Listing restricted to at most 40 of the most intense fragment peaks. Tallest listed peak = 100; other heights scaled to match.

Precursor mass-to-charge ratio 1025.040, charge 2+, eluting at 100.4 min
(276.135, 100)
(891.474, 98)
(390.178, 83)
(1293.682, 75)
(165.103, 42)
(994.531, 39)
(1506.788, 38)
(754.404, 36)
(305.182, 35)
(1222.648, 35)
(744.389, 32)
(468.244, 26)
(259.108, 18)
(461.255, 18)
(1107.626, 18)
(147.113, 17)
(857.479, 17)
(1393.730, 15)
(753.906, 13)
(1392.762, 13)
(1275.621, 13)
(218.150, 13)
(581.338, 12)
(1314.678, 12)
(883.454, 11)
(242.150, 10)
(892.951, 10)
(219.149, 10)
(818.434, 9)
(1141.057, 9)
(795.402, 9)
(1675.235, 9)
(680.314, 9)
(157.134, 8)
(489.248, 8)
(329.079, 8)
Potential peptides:
1. (+42.01)-PKFQNVADLHLYLYSAK	almost certain, 99%
Calculated monoisotopic mass: 2048.0731 Da | Protein match: Glycine--tRNA ligase (GARS1, P41250) | Species: Homo sapiens
Peak annotations: 276.135 [internal-FQ], 891.474 [y15^2], 390.178 [internal-FQN], 1293.682 [y11], 994.531 [y8], 1506.788 [y13], 305.182 [y3], 1222.648 [y10], 744.389 [y6], 468.244 [y4], 1107.626 [y9], 147.113 [y1], 857.479 [y7], 753.906 [y13^2], 1392.762 [y12], 218.150 [y2], 581.338 [y5], 489.248 [internal-FQNV]

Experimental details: Origin (species): Homo sapiens. The sample: strain: K562; material: cultured cells; fraction: SCX fraction 4; method: Q Exactive, label-free. Fragmentation: HCD.